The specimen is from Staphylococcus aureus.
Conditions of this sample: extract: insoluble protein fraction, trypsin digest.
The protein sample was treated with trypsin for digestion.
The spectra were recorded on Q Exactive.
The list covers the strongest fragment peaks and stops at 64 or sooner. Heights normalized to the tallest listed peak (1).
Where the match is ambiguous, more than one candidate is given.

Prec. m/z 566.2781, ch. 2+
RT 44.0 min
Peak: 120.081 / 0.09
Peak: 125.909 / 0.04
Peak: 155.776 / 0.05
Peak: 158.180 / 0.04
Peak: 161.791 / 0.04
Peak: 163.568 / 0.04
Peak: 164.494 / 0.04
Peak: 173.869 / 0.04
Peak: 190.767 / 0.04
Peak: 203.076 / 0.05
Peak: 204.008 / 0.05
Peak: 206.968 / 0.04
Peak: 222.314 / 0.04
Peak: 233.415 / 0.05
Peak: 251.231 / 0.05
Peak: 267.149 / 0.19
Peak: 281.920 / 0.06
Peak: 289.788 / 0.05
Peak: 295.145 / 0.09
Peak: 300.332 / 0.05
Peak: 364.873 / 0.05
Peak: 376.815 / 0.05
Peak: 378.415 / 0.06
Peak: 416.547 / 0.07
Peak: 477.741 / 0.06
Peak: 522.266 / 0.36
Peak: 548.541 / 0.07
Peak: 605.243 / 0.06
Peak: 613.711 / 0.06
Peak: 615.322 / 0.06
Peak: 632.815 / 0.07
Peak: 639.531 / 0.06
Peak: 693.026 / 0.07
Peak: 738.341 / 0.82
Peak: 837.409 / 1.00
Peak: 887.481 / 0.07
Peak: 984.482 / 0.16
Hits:
1. FFVSEPSYR: confident, 99%
Modified residues: none
Calculated mass: 1130.5397 Da
Precursor mass error: +1.8 ppm
Cleavages seen: 4 of 8
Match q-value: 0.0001
Measured neutral mass: 1130.542 Da
Residues the ladder does not order: S4-E5, P6-R9
Assigned peaks: {"F immonium": 120.08, "a2": 267.15, "b2": 295.15, "y4": 522.27, "y6": 738.34, "y7": 837.41, "y8": 984.48}